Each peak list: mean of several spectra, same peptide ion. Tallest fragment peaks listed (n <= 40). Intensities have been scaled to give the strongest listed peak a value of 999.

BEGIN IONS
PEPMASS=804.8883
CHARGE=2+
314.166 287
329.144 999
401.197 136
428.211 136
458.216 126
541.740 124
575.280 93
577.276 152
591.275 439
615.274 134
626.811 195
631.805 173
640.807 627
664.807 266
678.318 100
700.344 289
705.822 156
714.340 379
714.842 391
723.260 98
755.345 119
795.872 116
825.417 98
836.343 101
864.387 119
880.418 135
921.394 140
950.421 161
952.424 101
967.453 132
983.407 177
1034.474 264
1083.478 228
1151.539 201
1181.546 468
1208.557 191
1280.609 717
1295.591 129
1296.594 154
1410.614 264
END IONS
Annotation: 314.166 [b3]; 329.144 [y2]; 401.197 [b4]; 428.211 [y3]; 458.216 [b5]; 575.280 [y4]; 591.275 [b11++]; 631.805 [b12-H2O++]; 640.807 [b12++]; 714.340 [b13++]; 714.842 [b13++ iso1]; 755.345 [y13++]; 795.872 [precursor-H2O++]; 825.417 [y6]; 921.394 [b9]; 1034.474 [b10]; 1151.539 [y9]; 1181.546 [b11]; 1208.557 [y10]; 1280.609 [b12]; 1295.591 [y11]; 1296.594 [y11 iso1]; 1410.614 [y12]
Ranked matches:
  VVDSGPNDHIFVFY: 99%
Mods: none
Calculated mass: 1607.7620 Da

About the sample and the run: The specimen is from Zea mays. The method of fragmentation was CID.